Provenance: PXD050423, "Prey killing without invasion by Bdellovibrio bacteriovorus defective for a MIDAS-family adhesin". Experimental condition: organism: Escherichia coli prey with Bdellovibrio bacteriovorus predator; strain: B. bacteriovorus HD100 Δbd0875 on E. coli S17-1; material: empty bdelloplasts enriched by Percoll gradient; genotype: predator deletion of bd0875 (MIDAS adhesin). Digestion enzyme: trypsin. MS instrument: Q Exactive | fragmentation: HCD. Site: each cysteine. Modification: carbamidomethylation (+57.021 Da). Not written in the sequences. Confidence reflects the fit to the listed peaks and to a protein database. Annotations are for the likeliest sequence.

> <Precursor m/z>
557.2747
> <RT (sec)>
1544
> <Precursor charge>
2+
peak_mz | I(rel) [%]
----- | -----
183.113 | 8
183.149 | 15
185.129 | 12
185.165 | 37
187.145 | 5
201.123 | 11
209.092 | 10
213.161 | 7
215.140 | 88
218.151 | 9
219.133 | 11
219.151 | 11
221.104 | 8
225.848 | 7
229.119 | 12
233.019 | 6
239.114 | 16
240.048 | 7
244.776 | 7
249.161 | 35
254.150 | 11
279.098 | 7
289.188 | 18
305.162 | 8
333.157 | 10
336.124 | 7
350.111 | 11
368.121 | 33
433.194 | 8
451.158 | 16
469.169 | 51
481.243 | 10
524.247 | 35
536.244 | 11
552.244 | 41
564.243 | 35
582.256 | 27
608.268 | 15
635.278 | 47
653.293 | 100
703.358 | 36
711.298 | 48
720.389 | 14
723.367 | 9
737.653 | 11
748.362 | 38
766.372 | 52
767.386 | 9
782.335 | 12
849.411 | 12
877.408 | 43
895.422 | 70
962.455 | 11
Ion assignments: y2+ +VT = 219.13, b2+ +AI = 185.13, b5+ +DDH = 552.24, b6+ +T = 653.29, b7+ +L = 766.37, b8+ +E = 895.42, y2-H2O+ = 201.12, b6-H2O+ = 635.28, b7-H2O+ = 748.36, b8-H2O+ = 877.41, a5+ = 524.25, DDH internal = 368.12, DDHT internal = 469.17, HTLE internal = 481.24
Rank 1: AIDDHTLEVT (very strong)
Modified residues: none | Calculated monoisotopic mass: 1112.5350 Da | Error: -0.1 ppm | Share of listed intensity explained: 47% | Backbone bonds with an ion: 5 of 9 | Order not fixed by the main ion series: A1-I2, D3-H5, V9-T10